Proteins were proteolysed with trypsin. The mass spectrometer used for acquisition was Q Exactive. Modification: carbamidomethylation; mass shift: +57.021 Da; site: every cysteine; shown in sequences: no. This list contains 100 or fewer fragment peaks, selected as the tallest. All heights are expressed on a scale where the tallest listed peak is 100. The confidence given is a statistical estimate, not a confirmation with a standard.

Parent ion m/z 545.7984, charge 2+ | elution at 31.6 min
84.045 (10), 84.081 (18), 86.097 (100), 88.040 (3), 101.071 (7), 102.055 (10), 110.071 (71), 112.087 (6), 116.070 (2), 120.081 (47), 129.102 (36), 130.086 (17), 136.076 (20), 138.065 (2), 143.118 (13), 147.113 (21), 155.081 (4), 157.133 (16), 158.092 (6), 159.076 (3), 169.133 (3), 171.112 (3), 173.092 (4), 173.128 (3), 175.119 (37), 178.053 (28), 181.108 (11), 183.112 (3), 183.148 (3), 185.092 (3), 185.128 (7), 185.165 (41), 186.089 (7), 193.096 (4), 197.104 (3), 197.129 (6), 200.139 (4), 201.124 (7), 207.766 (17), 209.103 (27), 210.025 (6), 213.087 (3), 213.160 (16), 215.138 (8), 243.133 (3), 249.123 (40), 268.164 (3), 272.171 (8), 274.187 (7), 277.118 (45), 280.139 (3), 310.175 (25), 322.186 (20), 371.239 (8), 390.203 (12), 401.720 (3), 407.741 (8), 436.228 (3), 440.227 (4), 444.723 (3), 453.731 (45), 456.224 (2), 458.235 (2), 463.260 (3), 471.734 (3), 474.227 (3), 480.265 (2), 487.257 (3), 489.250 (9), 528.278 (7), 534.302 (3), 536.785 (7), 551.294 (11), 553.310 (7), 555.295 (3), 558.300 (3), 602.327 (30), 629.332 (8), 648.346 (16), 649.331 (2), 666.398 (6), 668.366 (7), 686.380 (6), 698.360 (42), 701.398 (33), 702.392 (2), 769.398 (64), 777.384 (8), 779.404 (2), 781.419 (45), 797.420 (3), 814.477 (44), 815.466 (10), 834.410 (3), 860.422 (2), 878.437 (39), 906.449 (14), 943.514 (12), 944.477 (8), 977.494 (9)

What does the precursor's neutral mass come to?
1089.582 Da, found by subtracting 1.00728 from the m/z and multiplying the difference by 2.

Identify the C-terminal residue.
Arginine (R)

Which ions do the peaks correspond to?
y1 +R 175.119, y2 +V 274.187, y3 +P 371.239, y4 +Y 534.302, y5 +N 648.346, y6 +E 777.384, y7 +T 878.437, y8 +V 977.494, y8++ 489.250, b2 +LV 213.160, y1-NH3 158.092, y7-H2O 860.422, a2 185.165, precursor-H2O++ 536.785, immonium E-H2O 84.045, immonium L/I 86.097, immonium E 102.055, immonium R-NH3 112.087, immonium Y 136.076

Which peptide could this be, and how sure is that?
LVTENYPVR 0.99
Probable second peptide in the scan: FELVSRPDK/2 at m/z 545.80, with y1 147.113, b2 277.118, b3 390.203, y5 602.327, y6 701.398, y7 814.477, y8 943.514, b8 944.477